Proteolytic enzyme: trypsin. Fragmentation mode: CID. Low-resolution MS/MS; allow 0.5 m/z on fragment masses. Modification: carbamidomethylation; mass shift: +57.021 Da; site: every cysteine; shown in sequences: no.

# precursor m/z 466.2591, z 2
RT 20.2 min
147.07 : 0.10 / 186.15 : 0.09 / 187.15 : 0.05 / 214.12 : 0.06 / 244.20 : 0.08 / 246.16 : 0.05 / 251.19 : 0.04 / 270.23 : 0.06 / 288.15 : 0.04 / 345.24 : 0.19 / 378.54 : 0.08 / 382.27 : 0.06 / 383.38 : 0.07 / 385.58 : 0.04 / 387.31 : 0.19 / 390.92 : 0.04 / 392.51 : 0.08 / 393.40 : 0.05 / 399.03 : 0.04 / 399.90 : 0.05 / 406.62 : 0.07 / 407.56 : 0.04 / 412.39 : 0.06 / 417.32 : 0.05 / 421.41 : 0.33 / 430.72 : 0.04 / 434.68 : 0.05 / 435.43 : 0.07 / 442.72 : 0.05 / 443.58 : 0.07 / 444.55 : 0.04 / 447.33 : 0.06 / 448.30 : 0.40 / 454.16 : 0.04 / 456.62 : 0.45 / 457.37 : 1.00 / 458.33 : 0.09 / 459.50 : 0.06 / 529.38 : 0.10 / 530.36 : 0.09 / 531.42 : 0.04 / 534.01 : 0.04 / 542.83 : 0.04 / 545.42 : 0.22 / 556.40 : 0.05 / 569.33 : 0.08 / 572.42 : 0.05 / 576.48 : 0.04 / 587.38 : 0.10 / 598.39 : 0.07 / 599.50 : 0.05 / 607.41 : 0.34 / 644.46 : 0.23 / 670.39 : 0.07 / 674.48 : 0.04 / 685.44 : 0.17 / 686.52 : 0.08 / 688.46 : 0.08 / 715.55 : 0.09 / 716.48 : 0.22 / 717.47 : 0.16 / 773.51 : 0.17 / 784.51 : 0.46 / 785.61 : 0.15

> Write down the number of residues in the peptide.
Peptide length = 9 residues.

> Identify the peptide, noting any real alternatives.
GTEVSLTPK - 99%

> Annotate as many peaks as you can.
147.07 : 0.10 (y1) / 186.15 : 0.09 (unknown) / 187.15 : 0.05 (unknown) / 214.12 : 0.06 (unknown) / 244.20 : 0.08 (y2) / 246.16 : 0.05 (unknown) / 251.19 : 0.04 (unknown) / 270.23 : 0.06 (b3-H2O) / 288.15 : 0.04 (b3) / 345.24 : 0.19 (y3) / 378.54 : 0.08 (unknown) / 382.27 : 0.06 (unknown) / 383.38 : 0.07 (unknown) / 385.58 : 0.04 (unknown) / 387.31 : 0.19 (b4 or y7^2+) / 390.92 : 0.04 (unknown) / 392.51 : 0.08 (unknown) / 393.40 : 0.05 (unknown) / 399.03 : 0.04 (unknown) / 399.90 : 0.05 (unknown) / 406.62 : 0.07 (unknown) / 407.56 : 0.04 (unknown) / 412.39 : 0.06 (unknown) / 417.32 : 0.05 (unknown) / 421.41 : 0.33 (unknown) / 430.72 : 0.04 (unknown) / 434.68 : 0.05 (unknown) / 435.43 : 0.07 (unknown) / 442.72 : 0.05 (unknown) / 443.58 : 0.07 (unknown) / 444.55 : 0.04 (unknown) / 447.33 : 0.06 (unknown) / 448.30 : 0.40 (unknown) / 454.16 : 0.04 (unknown) / 456.62 : 0.45 (unknown) / 457.37 : 1.00 (prec-H2O^2+) / 458.33 : 0.09 (y4) / 459.50 : 0.06 (unknown) / 529.38 : 0.10 (unknown) / 530.36 : 0.09 (unknown) / 531.42 : 0.04 (unknown) / 534.01 : 0.04 (unknown) / 542.83 : 0.04 (unknown) / 545.42 : 0.22 (y5) / 556.40 : 0.05 (unknown) / 569.33 : 0.08 (b6-H2O) / 572.42 : 0.05 (unknown) / 576.48 : 0.04 (unknown) / 587.38 : 0.10 (b6) / 598.39 : 0.07 (unknown) / 599.50 : 0.05 (unknown) / 607.41 : 0.34 (unknown) / 644.46 : 0.23 (y6) / 670.39 : 0.07 (b7-H2O) / 674.48 : 0.04 (unknown) / 685.44 : 0.17 (unknown) / 686.52 : 0.08 (unknown) / 688.46 : 0.08 (b7) / 715.55 : 0.09 (unknown) / 716.48 : 0.22 (unknown) / 717.47 : 0.16 (unknown) / 773.51 : 0.17 (y7) / 784.51 : 0.46 (unknown) / 785.61 : 0.15 (unknown)

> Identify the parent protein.
Transcriptional regulatory protein ResD (resD, P35163), residues 158 to 166.

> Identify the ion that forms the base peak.
m/z 457.37 is due to prec-H2O^2+, that is, the whole peptide after loss of water.